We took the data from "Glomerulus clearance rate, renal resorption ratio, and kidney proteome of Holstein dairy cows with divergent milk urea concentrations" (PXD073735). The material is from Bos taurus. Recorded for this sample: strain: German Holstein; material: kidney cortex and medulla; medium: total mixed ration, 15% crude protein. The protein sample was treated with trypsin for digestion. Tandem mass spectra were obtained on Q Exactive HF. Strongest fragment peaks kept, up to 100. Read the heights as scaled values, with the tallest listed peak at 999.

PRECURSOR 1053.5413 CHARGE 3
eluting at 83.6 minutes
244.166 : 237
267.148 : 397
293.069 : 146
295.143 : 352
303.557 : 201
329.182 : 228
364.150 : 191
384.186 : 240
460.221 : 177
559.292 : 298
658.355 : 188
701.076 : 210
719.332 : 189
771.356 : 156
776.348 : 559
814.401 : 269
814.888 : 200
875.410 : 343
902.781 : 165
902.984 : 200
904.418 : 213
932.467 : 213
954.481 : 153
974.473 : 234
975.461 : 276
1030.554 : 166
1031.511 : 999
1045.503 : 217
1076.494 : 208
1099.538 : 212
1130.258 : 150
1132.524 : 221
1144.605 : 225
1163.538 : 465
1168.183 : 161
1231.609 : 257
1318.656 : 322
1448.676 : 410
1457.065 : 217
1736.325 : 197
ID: SGLAM(ox)VVNGSAEPSAQLLVSSIGVVGTAEENR (probable, 90%)
Modified residues: oxidation on M5
Elemental formula: C132H224N38O49S
Calculated monoisotopic mass: 3157.5925 Da
Precursor error: +3.0 ppm
Bond coverage: 11 of 31
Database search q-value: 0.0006
Residues the ladder does not order: S1-A4, M5-S10, A11-E12, P13-V19, T27-R32
Ions assigned: 329.18 (b4), 384.19 (internal-PSAQ), 460.22 (internal-M(ox)VVN), 719.33 (y6), 771.36 (b8-NH3), 776.35 (y7), 875.41 (y8), 932.47 (b10), 974.47 (y9), 1031.51 (y10), 1132.52 (b12), 1144.61 (y11), 1231.61 (y12), 1318.66 (y13)